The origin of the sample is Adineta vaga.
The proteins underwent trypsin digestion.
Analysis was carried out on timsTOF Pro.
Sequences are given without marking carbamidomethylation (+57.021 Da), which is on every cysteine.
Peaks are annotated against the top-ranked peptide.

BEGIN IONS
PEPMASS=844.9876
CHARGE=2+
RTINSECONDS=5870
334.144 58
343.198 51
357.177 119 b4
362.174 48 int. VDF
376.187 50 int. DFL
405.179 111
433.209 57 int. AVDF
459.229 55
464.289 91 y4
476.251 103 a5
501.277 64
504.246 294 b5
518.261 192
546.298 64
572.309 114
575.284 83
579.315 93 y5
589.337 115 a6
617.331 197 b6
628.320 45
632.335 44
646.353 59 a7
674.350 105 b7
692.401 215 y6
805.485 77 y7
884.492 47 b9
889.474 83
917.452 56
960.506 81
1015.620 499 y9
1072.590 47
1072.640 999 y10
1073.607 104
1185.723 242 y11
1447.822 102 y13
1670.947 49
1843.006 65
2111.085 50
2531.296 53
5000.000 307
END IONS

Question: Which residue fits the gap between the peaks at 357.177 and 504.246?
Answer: Between the peaks lies a gap of 147.069, matching phenylalanine (F), for which the residue mass is 147.068.

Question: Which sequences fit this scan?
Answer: {"AAVDFLGPLIIDGFIK": "secure"}

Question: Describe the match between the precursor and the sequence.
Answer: m/z (calc) = 844.9847; error = +3.4 ppm.